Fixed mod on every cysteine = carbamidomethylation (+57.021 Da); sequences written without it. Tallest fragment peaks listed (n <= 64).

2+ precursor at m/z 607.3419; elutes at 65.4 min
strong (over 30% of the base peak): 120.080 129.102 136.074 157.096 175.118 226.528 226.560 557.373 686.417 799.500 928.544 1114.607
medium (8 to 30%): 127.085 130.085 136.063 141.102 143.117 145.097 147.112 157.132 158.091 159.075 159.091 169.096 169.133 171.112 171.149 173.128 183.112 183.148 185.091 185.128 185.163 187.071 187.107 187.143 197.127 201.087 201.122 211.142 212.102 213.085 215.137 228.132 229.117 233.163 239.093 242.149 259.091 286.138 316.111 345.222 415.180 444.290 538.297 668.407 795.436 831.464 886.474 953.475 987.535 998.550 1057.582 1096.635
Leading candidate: VGEEIEIVGLR (prob. 98%)
Modifications: none | Precursor error: -1.8 ppm | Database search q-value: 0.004 | Neutral mass: 1212.669 Da | Order not fixed by the main ion series: G9-L10
Peak assignments:
* 129.102 = a2
* 157.096 = b2
* 158.091 = y1-NH3
* 175.118 = y1
* 286.138 = b3
* 316.111 = int. GEE
* 345.222 = y3
* 415.180 = b4
* 444.290 = y4
* 557.373 = y5
* 668.407 = y6-H2O
* 686.417 = y6
* 799.500 = y7
* 928.544 = y8
* 1057.582 = y9
* 1114.607 = y10

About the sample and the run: Sample details: material: tomb wall material. Proteolytic enzyme: trypsin. Data were collected on Orbitrap Exploris 480.